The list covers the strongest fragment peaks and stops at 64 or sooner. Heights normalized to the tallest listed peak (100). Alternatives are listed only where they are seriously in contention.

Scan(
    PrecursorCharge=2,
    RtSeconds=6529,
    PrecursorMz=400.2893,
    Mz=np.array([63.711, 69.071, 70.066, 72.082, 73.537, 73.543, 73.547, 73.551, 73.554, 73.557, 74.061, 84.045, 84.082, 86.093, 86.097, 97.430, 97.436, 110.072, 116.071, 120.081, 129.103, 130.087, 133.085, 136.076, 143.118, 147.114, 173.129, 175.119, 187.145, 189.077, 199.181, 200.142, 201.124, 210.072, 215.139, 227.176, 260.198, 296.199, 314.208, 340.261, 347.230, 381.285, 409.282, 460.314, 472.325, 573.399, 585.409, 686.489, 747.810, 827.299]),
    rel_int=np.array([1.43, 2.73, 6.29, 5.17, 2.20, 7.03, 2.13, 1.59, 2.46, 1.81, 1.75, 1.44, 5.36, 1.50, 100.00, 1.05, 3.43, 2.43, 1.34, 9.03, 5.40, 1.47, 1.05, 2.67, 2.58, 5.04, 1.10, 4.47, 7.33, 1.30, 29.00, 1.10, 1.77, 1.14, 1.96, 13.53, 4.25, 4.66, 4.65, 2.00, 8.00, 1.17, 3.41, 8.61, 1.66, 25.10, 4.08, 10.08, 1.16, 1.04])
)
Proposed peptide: ILLLSLK
Est. probability: 95%
Other possibilities: nothing close
Calculated monoisotopic mass: 798.5579 Da
Precursor error: +7.7 ppm
Matched intensity: 72%
Cleavages seen: 6 of 6
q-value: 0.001
Measured neutral mass: 798.564 Da
Identified fragments: {"84.082": "K-NH3 immonium", "86.097": "L/I immonium", "129.103": "y1-H2O", "130.087": "y1-NH3", "147.114": "y1", "173.129": "LS-CO internal", "199.181": "a2", "201.124": "LS internal", "227.176": "b2", "260.198": "y2", "296.199": "LLS-H2O internal", "314.208": "LLS internal", "340.261": "b3", "347.230": "y3", "460.314": "y4", "573.399": "y5", "686.489": "y6"}

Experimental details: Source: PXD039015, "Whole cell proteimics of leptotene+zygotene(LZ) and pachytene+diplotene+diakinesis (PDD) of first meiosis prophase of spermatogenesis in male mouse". The specimen is from Mus musculus. Cleaved with trypsin. Instrument: Q Exactive Plus; fragmentation: HCD.